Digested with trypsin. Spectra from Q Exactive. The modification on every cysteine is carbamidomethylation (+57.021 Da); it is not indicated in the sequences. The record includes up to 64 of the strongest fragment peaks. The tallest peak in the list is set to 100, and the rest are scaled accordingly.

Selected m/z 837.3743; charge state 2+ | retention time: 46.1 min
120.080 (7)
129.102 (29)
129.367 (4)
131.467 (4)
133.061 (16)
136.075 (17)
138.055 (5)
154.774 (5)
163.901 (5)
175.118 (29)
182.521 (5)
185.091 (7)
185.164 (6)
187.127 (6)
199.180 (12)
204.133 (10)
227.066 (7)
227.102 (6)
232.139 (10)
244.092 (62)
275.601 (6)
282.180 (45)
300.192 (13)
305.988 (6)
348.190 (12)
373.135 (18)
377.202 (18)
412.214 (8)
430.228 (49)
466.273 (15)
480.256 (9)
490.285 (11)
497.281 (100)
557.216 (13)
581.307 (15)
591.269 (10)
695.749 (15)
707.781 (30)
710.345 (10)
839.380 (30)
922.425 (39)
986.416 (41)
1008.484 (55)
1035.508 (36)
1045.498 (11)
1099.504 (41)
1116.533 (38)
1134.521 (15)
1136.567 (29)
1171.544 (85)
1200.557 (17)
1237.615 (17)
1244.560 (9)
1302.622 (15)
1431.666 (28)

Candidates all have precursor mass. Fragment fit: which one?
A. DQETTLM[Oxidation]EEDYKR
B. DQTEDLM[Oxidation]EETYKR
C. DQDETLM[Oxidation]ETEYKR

A (DQETTLM[Oxidation]EEDYKR). Number of matched b and y ions: 10 for A, 4 for B and 3 for C.

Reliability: very likely, 90%
Ions assigned: y1 (175.118), y3 (466.273), y4 (581.307), y5 (710.345), y6 (839.380), y7 (986.416), y8 (1099.504), y9 (1200.557), b2 (244.092), b3 (373.135), y7-64 (922.425), y8-64 (1035.508), b2-17 (227.066), b5-18 (557.216), imm. Y (136.075)